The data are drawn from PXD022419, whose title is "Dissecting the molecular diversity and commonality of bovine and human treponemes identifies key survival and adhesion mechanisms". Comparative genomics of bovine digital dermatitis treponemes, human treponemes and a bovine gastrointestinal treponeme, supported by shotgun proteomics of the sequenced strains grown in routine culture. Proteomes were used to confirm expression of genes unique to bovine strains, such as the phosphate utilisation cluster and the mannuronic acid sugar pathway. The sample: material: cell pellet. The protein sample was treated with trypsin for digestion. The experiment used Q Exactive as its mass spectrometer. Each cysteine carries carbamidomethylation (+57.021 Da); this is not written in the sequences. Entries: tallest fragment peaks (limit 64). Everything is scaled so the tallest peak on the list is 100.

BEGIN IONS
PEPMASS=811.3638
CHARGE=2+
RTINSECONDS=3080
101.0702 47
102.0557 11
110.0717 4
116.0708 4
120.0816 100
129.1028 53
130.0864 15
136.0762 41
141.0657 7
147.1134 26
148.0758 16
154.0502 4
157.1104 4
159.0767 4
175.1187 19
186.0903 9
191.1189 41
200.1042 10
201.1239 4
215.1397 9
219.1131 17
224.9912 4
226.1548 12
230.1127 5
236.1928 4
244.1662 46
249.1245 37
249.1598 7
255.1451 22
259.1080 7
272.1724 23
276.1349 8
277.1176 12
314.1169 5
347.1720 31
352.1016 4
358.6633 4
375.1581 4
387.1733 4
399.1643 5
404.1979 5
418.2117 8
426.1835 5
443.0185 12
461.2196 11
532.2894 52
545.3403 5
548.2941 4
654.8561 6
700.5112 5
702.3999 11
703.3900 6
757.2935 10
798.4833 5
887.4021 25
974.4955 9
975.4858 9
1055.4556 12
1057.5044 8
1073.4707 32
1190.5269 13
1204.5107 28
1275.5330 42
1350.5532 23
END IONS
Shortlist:
  AFQAMADVAQYCPK, carrying a sodium ion in place of a proton (+21.982 Da) at an undetermined site, probability 0.90
Protein: Probable sugar-binding periplasmic protein (FUT82_15225, A0A0B7GUY2)
Location: 230-243
Precursor neutral mass: 1620.713 Da
Ion assignments:
Imm-F 120.0816
y1-H2O+ 129.1028
Imm-Q 101.0702
y2+ 244.1662
y11+ 1275.5330
Imm-Y 136.0762
a2+ 191.1189
y9+ 1073.4707
b3+ 347.1720
y10+ 1204.5107
y1+ 147.1134
b2+ 219.1131
y1-NH3+ 130.0864
y2-H2O+ 226.1548
b10+ 1055.4556
b7+ 757.2935
int(QA) 200.1042
b4+ 418.2117
int(FQ) 276.1349
y3+ 404.1979
y3-NH3+ 387.1733